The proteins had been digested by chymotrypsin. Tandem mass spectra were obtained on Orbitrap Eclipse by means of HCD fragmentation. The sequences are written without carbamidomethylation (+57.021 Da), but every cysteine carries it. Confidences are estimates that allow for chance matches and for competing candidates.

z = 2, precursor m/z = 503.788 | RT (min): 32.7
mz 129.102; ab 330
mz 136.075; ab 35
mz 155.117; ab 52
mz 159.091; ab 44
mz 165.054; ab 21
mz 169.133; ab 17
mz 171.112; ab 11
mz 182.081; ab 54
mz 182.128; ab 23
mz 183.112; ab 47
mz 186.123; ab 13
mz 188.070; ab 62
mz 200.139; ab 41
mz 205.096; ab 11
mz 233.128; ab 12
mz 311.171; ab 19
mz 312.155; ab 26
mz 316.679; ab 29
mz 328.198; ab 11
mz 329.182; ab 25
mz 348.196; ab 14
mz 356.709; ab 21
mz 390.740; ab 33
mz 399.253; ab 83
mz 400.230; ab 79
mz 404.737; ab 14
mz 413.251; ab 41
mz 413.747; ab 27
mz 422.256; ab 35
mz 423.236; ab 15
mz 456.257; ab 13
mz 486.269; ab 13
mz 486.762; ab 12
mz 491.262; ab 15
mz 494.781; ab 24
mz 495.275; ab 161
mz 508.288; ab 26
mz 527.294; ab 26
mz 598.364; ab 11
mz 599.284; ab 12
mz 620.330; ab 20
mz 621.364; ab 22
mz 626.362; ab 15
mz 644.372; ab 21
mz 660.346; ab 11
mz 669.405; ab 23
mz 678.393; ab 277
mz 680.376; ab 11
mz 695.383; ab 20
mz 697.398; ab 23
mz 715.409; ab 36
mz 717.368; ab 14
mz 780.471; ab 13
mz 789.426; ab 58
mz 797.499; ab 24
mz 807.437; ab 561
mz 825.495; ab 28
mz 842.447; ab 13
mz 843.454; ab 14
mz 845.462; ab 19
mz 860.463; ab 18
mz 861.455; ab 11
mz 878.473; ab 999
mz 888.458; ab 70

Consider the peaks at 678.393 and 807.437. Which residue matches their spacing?
The interval measures 129.044 and matches glutamate (E), residue mass 129.043.

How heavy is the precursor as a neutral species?
1005.561 Da, from (m/z − 1.00728) × 2.

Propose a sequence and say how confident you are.
* KAEGLRGIY: 0.99

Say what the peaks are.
{"136.08": "imm Y", "171.11": "int GL", "182.08": "y1", "182.13": "b2-H2O", "183.11": "b2-NH3", "200.14": "b2", "311.17": "b3-H2O", "312.16": "b3-NH3", "328.20": "b6^2", "329.18": "b3", "348.20": "b7-NH3^2", "356.71": "b7^2", "404.74": "b8-NH3^2", "413.25": "b8^2", "456.26": "int EGLR", "491.26": "y4-NH3", "494.78": "parent-H2O^2", "495.28": "parent-NH3^2", "508.29": "y4", "678.39": "y6", "695.38": "b7-NH3", "789.43": "y7-H2O", "797.50": "a8", "807.44": "y7", "825.50": "b8", "860.46": "y8-H2O", "878.47": "y8"}
Apparently also in the isolation window: RKDPYGKPVDM(+15.99)W (3+, m/z 503.25): y1 205.10, b3 400.23, b5 660.35, b6 717.37, b7 845.46